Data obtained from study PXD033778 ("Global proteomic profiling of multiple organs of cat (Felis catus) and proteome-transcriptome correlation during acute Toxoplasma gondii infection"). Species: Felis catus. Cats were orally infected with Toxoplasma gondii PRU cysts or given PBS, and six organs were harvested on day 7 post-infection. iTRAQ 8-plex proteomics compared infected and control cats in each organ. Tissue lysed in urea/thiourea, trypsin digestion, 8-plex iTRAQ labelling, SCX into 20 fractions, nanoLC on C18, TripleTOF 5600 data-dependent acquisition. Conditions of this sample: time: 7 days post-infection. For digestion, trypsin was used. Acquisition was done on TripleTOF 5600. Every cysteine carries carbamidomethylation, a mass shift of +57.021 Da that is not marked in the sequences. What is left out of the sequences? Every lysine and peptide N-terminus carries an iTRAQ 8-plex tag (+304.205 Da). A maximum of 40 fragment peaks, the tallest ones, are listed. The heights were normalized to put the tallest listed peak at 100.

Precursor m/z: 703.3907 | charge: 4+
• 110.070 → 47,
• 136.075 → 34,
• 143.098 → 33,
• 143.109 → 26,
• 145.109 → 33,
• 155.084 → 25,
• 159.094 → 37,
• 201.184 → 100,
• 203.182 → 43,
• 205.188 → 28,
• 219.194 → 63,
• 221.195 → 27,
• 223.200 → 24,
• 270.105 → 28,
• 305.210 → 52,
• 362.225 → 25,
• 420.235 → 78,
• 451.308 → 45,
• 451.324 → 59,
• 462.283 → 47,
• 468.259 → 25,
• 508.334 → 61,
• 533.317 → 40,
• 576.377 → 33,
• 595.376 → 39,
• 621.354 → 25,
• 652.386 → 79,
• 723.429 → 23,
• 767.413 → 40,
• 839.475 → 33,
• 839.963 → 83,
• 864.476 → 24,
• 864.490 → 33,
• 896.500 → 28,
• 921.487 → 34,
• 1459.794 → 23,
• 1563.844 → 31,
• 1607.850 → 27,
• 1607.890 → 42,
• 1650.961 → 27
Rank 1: GLTFTLRPGQMTALVGPNGSGK
Chance of being right: 90%
Modified residues: only the fixed ones | Elemental formula: C110[13C]14H208N34[15N]2O35S | Theoretical neutral mass: 2809.5734 Da | Precursor error: -14.1 ppm | Cleavages seen: 10 of 21 | Organism: Felis catus | Precursor neutral mass: 2809.534 Da
Matched peaks: [(839.963, "b13++"), (652.386, "y4+"), (508.334, "y2+"), (451.324, "y1+"), (305.210, "cleaved tag"), (1607.890, "b12+"), (595.376, "y3+"), (576.377, "b3+"), (1563.844, "y13+"), (896.500, "b14++"), (723.429, "b4+")]